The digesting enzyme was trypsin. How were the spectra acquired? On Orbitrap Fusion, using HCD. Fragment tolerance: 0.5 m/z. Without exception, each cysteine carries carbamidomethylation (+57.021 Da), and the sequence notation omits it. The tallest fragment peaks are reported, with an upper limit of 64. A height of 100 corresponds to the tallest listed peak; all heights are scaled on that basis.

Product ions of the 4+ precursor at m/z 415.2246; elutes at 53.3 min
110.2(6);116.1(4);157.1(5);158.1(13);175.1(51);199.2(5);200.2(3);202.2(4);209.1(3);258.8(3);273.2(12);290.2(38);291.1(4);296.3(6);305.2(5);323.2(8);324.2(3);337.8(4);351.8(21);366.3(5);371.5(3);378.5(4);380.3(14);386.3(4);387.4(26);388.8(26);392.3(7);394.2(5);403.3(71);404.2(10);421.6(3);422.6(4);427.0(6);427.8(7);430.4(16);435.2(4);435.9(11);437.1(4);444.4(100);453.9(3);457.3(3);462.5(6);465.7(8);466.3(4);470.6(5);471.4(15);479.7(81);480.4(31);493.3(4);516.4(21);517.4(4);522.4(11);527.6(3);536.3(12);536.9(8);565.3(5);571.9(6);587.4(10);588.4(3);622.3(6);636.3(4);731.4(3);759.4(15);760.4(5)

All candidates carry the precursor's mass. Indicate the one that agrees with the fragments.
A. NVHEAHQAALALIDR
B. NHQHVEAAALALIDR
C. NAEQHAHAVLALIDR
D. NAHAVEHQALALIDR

NAHAVEHQALALIDR, candidate D.

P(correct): 99%
What each peak is: y1-H2O at 157.1; a2 or y1-NH3 at 158.1; y1 at 175.1; y2-NH3 at 273.2; y2 at 290.2; b3-H2O at 305.2; b3 at 323.2; b7(2+) at 380.3; b4 at 394.2; y3 at 403.3; y3 iso1 at 404.2; b8(2+) at 444.4; b9(2+) at 479.7; b5 at 493.3; y4 at 516.4; y4 iso1 at 517.4; b10(2+) at 536.3; b11(2+) at 571.9; y5 at 587.4; y5 iso1 at 588.4; b6 at 622.3; b7 at 759.4; b7 iso1 at 760.4